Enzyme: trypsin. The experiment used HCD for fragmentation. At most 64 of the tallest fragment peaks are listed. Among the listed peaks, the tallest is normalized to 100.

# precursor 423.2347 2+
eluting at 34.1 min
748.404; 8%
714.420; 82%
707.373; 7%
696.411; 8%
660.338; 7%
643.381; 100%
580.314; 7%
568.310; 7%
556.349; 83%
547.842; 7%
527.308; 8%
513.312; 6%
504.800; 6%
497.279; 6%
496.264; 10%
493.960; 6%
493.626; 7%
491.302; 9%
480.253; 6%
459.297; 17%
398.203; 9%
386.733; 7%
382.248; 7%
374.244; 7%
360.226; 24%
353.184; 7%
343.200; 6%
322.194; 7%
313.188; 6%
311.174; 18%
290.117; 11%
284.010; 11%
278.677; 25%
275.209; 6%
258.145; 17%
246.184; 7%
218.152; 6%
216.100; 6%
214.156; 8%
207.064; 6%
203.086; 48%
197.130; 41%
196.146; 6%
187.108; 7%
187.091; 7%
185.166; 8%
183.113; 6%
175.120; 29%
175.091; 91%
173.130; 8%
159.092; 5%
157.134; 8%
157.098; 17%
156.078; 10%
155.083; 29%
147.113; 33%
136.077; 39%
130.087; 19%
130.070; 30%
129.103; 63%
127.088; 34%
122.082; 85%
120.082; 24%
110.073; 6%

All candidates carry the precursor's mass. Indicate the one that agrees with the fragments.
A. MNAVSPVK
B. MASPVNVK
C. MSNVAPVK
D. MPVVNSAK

Answer: B
b and y ions matched: 3 for A, 11 for B, 3 for C and 3 for D.

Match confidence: 0.99
Peak annotations: y1 147.113; y2 246.184; y3 360.226; y4 459.297; y5 556.349; y5²⁺ 278.677; y6 643.381; y6²⁺ 322.194; y7 714.420; b2 203.086; b3 290.117; y1-H2O 129.103; y1-NH3 130.087; y3-NH3 343.200; y6-H2O²⁺ 313.188; y7-H2O 696.411; a2 175.091; int. PV 197.130; int. PVN 311.174; int. SPVN 398.203